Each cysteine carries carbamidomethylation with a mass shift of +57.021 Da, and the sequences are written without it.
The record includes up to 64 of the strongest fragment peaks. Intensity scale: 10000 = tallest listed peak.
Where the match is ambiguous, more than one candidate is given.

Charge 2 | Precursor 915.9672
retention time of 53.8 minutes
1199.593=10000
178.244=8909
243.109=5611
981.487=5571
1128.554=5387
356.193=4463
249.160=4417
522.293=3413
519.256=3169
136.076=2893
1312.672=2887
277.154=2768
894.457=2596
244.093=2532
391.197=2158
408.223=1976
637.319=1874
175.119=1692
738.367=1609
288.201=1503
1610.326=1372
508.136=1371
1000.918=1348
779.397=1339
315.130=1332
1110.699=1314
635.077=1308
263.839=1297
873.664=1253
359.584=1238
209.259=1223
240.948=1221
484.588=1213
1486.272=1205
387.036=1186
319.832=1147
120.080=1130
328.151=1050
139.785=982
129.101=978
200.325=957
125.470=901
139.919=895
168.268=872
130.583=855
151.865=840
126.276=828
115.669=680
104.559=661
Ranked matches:
1) YINQIAFSGVTDFLDK [99%]
Molecular formula: C85H127N19O26
Calculated monoisotopic mass: 1829.9200 Da
Bond coverage: 10 of 15
Identified fragments:
120.080,Imm-F
129.101,y1-H2O
136.076,Imm-Y
243.109,int NQ
249.160,a2
277.154,b2
356.193,int INQ
391.197,b3
519.256,b4
522.293,y4
637.319,y5
738.367,y6
894.457,y8
981.487,y9
1128.554,y10
1199.593,y11
1312.672,y12

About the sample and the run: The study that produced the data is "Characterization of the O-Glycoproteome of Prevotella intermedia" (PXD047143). The sample was obtained from Prevotella intermedia ATCC 25611 = DSM 20706. The sample: strain: ATCC 25611. Digest: trypsin. The mass spectrometer used for acquisition was Orbitrap Fusion Lumos.